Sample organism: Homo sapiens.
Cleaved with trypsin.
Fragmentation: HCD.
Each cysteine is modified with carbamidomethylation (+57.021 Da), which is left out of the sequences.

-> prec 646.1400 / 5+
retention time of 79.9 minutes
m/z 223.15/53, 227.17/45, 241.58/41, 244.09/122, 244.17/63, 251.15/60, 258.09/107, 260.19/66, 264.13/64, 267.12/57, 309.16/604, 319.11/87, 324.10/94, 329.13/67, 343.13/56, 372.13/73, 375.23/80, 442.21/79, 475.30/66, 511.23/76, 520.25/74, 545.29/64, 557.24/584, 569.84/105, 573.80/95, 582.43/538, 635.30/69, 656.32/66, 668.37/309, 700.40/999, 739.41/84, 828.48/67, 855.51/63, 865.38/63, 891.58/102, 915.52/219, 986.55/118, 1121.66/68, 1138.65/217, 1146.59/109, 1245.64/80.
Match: KKLLVPCALDPPNPNCYVCASKPEVTVR isolated at M+1
Estimated confidence: 0.90
Intensity explained: 72%; From protein: SUMO-activating enzyme subunit 2 (UBA2, Q9UBT2); Position in protein: 426-453; Order not shown by the fragments: K1-V5, P6-D10, P11-Y17, P23-V25, T26-R28
Assigned peaks:
m/z 223.15/53 n/a, 227.17/45 int. LL, 241.58/41 n/a, 244.09/122 n/a, 244.17/63 n/a, 251.15/60 n/a, 258.09/107 int. PC, 260.19/66 n/a, 264.13/64 n/a, 267.12/57 n/a, 309.16/604 int. PPN, 319.11/87 n/a, 324.10/94 int. CY, 329.13/67 int. PCA, 343.13/56 n/a, 372.13/73 int. PNC, 375.23/80 y3, 442.21/79 int. PCAL, 475.30/66 n/a, 511.23/76 n/a, 520.25/74 int. PPNPN, 545.29/64 n/a, 557.24/584 int. PCALD, 569.84/105 b10 2+, 573.80/95 y10 2+, 582.43/538 b5, 635.30/69 n/a, 656.32/66 n/a, 668.37/309 n/a, 700.40/999 y6, 739.41/84 n/a, 828.48/67 y7, 855.51/63 n/a, 865.38/63 n/a, 891.58/102 n/a, 915.52/219 y8, 986.55/118 y9, 1121.66/68 n/a, 1138.65/217 b10, 1146.59/109 y10, 1245.64/80 y11.